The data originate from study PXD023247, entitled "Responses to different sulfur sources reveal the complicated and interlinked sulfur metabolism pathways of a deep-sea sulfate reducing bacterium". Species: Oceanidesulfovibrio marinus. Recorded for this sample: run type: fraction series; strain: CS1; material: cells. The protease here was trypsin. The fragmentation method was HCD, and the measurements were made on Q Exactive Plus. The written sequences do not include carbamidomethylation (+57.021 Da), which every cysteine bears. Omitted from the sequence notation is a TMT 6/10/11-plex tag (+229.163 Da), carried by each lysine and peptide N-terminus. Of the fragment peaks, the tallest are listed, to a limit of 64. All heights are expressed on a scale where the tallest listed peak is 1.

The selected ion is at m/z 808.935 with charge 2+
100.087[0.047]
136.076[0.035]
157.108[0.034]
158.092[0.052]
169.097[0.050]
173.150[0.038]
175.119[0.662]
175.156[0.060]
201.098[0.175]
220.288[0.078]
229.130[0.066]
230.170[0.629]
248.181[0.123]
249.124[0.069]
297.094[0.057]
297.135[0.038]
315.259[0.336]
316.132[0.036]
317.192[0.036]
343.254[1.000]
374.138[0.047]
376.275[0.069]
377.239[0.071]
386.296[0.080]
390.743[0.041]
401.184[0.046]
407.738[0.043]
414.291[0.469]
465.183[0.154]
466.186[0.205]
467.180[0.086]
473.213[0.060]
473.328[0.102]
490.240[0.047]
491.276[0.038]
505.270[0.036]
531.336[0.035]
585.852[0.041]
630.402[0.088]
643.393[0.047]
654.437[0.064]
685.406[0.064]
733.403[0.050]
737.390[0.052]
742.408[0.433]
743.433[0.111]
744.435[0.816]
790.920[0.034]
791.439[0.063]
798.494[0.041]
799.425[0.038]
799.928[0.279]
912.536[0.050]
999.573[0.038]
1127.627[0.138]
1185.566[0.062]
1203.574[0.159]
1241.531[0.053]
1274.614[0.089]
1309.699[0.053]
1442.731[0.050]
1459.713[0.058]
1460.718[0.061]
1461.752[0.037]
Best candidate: LAPSSLNSQPW[+31.9898]R (prob. 90%)
Theoretical neutral mass: 1615.8521 Da | Intensity explained: 53% | Protein match: Nitroreductase domain-containing protein (DQK91_16410, A0A6P1ZDI9) | Neutral mass: 1615.855 Da
Interpreted peaks: {"y1-H2O": 157.11, "y1-NH3": 158.09, "int. AP": 169.10, "y1": 175.12, "whole tag": 230.17, "a1": 315.26, "int. PW[+31.9898]": 316.13, "b1": 343.25, "a2": 386.30, "y6-H2O++": 401.18, "b2": 414.29, "y3-NH3": 473.21, "y3": 490.24, "b5": 685.41, "b6": 798.49, "p-H2O++": 799.93, "b7": 912.54, "b8": 999.57, "b9": 1127.63, "y10-H2O": 1185.57, "y10": 1203.57, "y11": 1274.61}